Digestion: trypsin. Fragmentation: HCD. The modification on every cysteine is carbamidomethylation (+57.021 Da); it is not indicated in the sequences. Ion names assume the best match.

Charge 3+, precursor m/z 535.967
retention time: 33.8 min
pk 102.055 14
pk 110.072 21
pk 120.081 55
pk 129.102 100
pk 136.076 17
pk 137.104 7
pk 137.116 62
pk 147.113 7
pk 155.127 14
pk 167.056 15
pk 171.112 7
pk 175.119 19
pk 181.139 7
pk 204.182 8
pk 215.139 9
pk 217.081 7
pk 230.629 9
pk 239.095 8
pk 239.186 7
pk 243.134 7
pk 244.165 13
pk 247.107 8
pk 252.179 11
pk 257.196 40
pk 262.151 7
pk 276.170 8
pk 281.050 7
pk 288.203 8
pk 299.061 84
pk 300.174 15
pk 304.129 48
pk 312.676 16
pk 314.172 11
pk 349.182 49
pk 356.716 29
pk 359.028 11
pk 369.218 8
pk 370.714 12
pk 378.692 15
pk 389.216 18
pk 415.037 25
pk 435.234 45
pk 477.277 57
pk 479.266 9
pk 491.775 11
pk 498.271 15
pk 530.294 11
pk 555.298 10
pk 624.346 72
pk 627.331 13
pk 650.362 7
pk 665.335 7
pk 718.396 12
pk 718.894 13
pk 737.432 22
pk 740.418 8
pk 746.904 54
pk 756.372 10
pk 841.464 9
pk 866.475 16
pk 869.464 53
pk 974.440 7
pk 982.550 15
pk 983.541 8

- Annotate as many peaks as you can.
  * 624.346 = y5+
* 477.277 = y4+
* 120.081 = immonium F
* 746.904 = y12++
* 869.464 = b7+
* 349.182 = y3+
* 435.234 = b7++
* 737.432 = y6+
* 110.072 = immonium H
* 175.119 = y1+
* 136.076 = immonium Y
* 866.475 = y7+
* 312.676 = y5++
* 982.550 = b8+
* 498.271 = y12+++
* 102.055 = immonium E
* 627.331 = b5+
* 718.894 = y11++ isotope
* 718.396 = y11++
* 370.714 = b6++
* 530.294 = p-NH3+++
* 491.775 = b8++
* 314.172 = b5++
* 841.464 = a7+
* 479.266 = y11+++
* 215.139 = int(IE-CO)
* 230.629 = y4-NH3++
* 276.170 = int(FK)
* 369.218 = y6++
* 740.418 = b6+
* 243.134 = int(IE)
* 171.112 = b2+
* 262.151 = y2+

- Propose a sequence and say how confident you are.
  IGHRYIEIFKSSR
Estimated confidence: 99%